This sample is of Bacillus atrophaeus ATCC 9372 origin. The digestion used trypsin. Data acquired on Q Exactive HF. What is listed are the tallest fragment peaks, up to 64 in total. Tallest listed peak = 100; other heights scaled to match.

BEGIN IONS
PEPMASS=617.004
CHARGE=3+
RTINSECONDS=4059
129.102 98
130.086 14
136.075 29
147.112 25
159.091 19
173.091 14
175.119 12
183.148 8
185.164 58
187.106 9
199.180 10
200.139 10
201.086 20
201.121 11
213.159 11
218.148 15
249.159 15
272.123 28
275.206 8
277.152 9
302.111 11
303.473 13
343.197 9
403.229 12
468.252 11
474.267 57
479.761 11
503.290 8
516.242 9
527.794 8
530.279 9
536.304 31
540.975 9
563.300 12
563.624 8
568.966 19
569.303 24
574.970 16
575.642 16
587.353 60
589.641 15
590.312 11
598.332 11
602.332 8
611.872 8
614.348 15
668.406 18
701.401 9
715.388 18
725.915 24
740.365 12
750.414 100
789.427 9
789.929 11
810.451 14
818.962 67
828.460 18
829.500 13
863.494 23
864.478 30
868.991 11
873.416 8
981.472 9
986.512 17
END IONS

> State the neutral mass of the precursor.
1847.990 Da. Working: subtract the proton mass 1.00728 from the m/z, then multiply by 3.

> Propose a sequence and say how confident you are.
1. GDVTKKEDLLYIANAAK [near certain]

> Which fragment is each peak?
129.102 [y1-H2O+]; 130.086 [y1-NH3+]; 136.075 [imm. Y]; 147.112 [y1+]; 200.139 [y2-H2O+]; 201.121 [y2-NH3+]; 218.148 [y2+]; 272.123 [b3+]; 403.229 [y4+]; 474.267 [y5+]; 587.353 [y6+]; 715.388 [b13-NH3++]; 750.414 [y7+]; 863.494 [y8+]; 873.416 [b8+]; 986.512 [b9+]

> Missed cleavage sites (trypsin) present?
n = 2; after K5 and K6.

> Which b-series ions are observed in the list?
b3, b8 and b9.

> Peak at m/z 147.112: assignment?
You are looking at y1+ at m/z 147.112, which corresponds to the last residue (K), charge 1+.

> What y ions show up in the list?
y1, y2, y4, y5, y6, y7 and y8.